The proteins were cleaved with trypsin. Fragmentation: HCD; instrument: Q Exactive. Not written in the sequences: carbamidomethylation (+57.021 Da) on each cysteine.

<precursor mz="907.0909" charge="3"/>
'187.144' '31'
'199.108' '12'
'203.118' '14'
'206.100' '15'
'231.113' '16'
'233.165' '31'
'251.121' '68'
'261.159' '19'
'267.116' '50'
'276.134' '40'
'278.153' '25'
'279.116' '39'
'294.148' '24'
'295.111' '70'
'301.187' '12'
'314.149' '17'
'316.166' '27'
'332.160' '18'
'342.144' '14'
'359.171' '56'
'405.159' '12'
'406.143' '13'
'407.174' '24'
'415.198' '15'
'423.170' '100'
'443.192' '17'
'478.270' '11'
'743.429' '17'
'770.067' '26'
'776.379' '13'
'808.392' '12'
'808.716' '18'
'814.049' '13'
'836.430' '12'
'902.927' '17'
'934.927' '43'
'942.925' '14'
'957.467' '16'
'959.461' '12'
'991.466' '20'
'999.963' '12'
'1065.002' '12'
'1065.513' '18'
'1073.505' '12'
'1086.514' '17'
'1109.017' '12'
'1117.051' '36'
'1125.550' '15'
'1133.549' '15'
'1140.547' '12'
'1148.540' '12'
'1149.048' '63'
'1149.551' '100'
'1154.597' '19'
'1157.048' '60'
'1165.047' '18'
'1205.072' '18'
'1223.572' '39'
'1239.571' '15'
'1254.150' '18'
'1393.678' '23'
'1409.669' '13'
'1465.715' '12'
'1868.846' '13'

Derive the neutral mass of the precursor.
Mass (neutral) 2718.251 Da, computed as (m/z − 1.00728) × 3.

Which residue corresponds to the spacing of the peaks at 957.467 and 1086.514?
Subtraction gives 129.047, which matches the residue mass of glutamate (E) (129.043).

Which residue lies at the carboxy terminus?
The residue is lysine (K).

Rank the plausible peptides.
MFQPSFLGMESAGIHETTYNSIMK
Est. probability: 0.99

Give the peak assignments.
a2 at 251.121, y21++ at 1157.048, y17++ at 934.927, y10 at 1223.572, b2 at 279.116, y2 at 278.153, b3 at 407.174, y12 at 1393.678, y18++ at 991.466, y19++ isotope at 1065.513, PSF internal at 332.160, PSF-H2O internal at 314.149, y9 at 1086.514, y8 at 957.467, y14++ at 776.379, y17 at 1868.846, y21-NH3++ at 1148.540, y19++ at 1065.002, y4 at 478.270